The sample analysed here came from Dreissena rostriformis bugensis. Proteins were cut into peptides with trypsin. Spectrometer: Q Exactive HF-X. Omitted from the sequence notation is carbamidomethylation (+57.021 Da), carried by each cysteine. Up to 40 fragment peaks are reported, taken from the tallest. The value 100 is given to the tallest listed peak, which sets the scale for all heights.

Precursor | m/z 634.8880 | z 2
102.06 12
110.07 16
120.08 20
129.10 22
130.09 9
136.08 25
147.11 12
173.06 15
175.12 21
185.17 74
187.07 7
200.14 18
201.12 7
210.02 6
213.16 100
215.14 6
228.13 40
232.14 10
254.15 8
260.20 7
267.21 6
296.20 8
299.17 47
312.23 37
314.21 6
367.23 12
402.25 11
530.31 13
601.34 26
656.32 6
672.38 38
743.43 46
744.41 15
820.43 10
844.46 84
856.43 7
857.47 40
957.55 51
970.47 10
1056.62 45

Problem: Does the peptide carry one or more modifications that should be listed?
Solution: No modifications to list.

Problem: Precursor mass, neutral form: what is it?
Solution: 1267.761 Da, from (m/z − 1.00728) × 2.

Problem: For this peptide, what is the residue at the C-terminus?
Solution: Arginine (R).

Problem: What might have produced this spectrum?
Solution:
#1 IVVLTAAAQGIGR: 0.99

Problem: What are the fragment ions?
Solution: 175.12 [y1]; 232.14 [y2]; 402.25 [y4]; 530.31 [y5]; 601.34 [y6]; 672.38 [y7]; 844.46 [y9]; 957.55 [y10]; 1056.62 [y11]; 213.16 [b2]; 312.23 [b3]; 185.17 [a2]; 215.14 [internal LT]; 228.13 [internal GIG]; 296.20 [internal VLT-H2O]; 299.17 [internal QGI]; 314.21 [internal VLT]

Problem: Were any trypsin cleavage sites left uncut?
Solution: Count: 0.

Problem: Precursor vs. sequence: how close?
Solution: A theoretical m/z of 634.8879 puts the error at +0.2 ppm.